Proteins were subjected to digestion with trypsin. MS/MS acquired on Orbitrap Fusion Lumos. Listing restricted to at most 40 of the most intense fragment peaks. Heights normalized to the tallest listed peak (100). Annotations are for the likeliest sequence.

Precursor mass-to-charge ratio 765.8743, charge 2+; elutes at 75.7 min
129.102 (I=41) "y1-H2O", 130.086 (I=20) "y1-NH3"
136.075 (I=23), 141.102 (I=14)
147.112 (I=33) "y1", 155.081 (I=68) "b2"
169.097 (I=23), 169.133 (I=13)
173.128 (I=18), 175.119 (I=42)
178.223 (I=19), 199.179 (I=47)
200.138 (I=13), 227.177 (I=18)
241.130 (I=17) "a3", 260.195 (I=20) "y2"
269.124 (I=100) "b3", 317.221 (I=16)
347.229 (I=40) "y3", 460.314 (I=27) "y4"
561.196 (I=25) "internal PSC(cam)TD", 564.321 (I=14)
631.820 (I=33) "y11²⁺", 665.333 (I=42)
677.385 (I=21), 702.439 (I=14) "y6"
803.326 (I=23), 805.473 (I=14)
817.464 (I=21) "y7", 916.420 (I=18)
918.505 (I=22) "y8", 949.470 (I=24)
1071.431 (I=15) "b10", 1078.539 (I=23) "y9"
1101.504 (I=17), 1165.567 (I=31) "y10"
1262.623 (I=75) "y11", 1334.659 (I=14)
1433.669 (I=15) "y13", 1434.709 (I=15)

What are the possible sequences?
PGNPSC(cam)TDLELSLK [near certain, 99%]